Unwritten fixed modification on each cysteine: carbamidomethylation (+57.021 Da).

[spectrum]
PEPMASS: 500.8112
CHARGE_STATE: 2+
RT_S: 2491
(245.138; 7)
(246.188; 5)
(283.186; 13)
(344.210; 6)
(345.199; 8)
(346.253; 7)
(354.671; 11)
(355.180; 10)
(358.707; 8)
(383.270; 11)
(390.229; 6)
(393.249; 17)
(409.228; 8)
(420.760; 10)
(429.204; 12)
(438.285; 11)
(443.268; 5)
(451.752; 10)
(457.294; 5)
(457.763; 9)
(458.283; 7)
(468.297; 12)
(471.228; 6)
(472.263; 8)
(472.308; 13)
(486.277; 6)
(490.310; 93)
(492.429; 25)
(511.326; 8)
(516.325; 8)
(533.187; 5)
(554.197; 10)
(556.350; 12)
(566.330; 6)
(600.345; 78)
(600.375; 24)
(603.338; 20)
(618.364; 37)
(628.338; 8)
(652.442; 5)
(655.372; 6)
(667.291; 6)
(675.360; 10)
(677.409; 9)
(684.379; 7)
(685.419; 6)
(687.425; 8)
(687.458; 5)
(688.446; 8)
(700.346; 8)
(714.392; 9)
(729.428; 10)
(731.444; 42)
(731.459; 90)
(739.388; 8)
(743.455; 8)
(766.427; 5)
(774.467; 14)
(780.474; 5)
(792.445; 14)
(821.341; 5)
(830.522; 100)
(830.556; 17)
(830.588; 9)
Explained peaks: y3 at 393.249, y4 at 490.310, y5 at 618.364, y6 at 731.444, y7 at 830.522, b4 at 383.270, b5 at 511.326
Match: AVVLQPFVK (confident)
Mods: none
Elemental formula: C49H81N11O11
Monoisotopic mass: 999.6117 Da
Precursor error: -3.8 ppm
Explained intensity: 32%
Cleavages seen: 5 of 8
Measured neutral mass: 999.608 Da
Residues the ladder does not order: A1-V2, F7-K9

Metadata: The sample analysed here came from Arabidopsis thaliana. Experimental condition: material: seedlings; time: 10 days; extract: anti-GFP immunoprecipitation. Proteins were cut into peptides with trypsin. Instrument: timsTOF Pro (fragmentation by CID).